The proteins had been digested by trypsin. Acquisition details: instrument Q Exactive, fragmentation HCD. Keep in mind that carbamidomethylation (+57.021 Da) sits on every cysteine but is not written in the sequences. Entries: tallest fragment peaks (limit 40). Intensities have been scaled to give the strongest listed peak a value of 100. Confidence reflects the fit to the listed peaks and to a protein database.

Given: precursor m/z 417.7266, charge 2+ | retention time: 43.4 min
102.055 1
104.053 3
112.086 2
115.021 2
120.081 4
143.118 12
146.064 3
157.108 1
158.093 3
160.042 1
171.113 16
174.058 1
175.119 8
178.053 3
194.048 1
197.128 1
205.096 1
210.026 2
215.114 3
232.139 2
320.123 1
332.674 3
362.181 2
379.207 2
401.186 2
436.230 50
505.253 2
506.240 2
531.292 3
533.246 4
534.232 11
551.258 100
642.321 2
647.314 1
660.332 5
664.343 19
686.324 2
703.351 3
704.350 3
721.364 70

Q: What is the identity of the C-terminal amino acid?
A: Arginine (R)

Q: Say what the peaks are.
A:
  175.119 y1 +R
  232.139 y2 +G
  379.207 y3 +F
  436.230 y4 +G
  551.258 y5 +N[+0.9840]
  664.343 y6 +I
  332.674 y6^2
  721.364 y7 +G
  171.113 b2 +IG
  660.332 b7
  157.108 y1-H2O
  158.093 y1-NH3
  215.114 y2-NH3
  362.181 y3-NH3
  534.232 y5-NH3
  647.314 y6-NH3
  642.321 b7-H2O
  143.118 a2
  205.096 int(GF)
  320.123 int(N[+0.9840]GF)
  112.086 immonium R-NH3
  120.081 immonium F

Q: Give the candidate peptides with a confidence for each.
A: IGIN[+0.9840]GFGR 99%

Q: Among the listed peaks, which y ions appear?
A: y1, y2, y3, y4, y5, y6 and y7.

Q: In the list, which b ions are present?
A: b2 and b7.

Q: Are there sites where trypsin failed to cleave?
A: Zero missed sites.